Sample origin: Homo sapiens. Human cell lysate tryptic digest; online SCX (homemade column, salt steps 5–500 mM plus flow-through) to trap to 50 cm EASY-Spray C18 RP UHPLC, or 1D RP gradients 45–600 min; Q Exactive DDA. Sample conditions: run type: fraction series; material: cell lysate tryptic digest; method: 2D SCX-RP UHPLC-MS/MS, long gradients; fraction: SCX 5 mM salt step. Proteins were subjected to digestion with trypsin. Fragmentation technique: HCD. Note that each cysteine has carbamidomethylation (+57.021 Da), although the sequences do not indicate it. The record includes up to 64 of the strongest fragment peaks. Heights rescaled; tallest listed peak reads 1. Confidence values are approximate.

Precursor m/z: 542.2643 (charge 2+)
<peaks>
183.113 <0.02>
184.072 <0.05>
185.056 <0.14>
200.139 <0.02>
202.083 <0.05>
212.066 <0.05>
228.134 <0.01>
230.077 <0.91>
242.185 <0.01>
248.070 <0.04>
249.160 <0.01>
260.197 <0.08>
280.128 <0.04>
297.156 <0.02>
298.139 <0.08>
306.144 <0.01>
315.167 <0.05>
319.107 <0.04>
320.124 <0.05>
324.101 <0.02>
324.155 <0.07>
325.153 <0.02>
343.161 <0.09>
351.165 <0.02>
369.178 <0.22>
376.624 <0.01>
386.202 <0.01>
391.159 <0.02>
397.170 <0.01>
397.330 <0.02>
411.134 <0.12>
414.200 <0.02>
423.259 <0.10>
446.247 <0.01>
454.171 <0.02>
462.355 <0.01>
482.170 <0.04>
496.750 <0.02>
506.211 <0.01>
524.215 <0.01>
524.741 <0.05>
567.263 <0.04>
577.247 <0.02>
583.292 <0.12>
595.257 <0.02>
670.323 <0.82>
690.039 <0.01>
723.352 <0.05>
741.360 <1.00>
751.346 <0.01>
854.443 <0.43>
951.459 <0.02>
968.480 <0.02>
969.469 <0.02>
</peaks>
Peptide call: NN[+0.9840]LASCYLK, more likely than not, 80%; else N[+0.9840]NLASCYLK, less likely, 15%
Positional isomers that this scan does not fully resolve.
Precursor neutral mass: 1082.514 Da
Annotation, taking the likeliest candidate: 202.083 is a2, 212.066 is b2-H2O, 230.077 is b2, 242.185 is y2-H2O, 248.070 is SC internal, 260.197 is y2, 315.167 is a3, 319.107 is ASC internal, 324.101 is CY internal, 325.153 is b3-H2O, 343.161 is b3, 386.202 is a4, 397.170 is b4-NH3, 411.134 is SCY internal, 414.200 is b4, 423.259 is y3, 482.170 is ASCY internal, 524.215 is SCYL internal, 583.292 is y4, 670.323 is y5, 723.352 is y6-H2O, 741.360 is y6, 854.443 is y7, 951.459 is y8-H2O, 969.469 is y8